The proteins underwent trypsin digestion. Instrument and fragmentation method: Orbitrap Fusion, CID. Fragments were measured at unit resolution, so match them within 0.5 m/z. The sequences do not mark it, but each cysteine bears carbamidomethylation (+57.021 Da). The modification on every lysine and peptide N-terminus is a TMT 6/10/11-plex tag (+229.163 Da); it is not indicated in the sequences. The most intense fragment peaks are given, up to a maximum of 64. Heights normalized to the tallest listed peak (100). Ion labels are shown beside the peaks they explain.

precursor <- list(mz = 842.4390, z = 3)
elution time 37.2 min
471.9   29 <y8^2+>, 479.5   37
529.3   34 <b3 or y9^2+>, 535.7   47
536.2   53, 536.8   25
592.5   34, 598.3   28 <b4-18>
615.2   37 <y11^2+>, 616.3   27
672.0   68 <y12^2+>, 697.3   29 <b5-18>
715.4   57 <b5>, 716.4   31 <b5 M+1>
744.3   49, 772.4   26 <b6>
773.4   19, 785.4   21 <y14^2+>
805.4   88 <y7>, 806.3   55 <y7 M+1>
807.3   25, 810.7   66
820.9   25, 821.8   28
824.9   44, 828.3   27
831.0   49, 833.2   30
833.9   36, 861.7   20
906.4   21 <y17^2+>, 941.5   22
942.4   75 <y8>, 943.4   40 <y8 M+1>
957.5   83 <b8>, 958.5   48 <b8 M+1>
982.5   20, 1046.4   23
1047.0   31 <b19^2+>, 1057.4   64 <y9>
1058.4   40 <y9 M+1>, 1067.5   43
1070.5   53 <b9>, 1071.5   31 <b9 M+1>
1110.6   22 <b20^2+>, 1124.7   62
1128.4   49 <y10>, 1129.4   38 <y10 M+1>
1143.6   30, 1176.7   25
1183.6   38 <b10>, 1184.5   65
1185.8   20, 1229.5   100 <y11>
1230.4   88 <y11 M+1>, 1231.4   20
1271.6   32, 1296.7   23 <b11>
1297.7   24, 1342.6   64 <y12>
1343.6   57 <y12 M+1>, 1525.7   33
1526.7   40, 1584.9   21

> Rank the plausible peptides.
- AVESVGGQLLITADHGNAEQMR, high, 99%

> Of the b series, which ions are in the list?
b5, b6, b8, b9, b10, b11, b19 and b20.

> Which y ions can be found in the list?
y7, y8, y9, y10, y11, y12, y14 and y17.

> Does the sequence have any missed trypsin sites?
Count: 0.

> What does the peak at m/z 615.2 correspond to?
At m/z 615.2: y11^2+, corresponding to the last 11 residues (TADHGNAEQMR), charge 2+.